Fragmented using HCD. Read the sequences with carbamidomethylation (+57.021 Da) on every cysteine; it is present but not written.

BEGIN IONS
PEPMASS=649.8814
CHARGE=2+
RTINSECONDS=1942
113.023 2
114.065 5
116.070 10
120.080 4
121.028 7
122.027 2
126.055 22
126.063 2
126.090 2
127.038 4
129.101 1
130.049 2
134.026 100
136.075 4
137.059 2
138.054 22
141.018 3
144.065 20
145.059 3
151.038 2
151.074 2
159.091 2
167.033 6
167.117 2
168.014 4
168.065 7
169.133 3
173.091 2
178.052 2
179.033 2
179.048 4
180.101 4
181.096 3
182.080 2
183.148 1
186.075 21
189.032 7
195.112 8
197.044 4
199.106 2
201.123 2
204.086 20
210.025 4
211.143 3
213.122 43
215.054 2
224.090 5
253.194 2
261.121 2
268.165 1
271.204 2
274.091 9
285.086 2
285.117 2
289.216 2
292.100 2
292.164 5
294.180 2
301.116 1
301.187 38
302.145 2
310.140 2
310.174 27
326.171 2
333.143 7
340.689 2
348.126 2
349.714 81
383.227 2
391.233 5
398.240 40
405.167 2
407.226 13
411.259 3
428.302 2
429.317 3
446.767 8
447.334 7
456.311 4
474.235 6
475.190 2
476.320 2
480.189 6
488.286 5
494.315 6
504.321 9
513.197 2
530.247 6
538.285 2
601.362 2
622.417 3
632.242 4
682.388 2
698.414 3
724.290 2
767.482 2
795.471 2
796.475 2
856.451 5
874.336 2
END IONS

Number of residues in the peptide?
Residues: 13.

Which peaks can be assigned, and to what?
116.070: y1 | 213.122: y2 | 310.174: y3 | 407.226: y4 | 195.112: b2 | 294.180: b3 | 391.233: b4 | 504.321: b5 | 601.362: b6 | 698.414: b7 | 795.471: b8 | 292.164: y3-H2O | 167.117: a2 | 476.320: a5 | 767.482: a8

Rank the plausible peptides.
PPVPIPPPPPPPP
Confidence: very likely
Next best: VPPPPPPPLPPPP (long shot)
The fragments do not clearly separate these candidates.

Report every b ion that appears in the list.
b2, b3, b4, b5, b6, b7 and b8.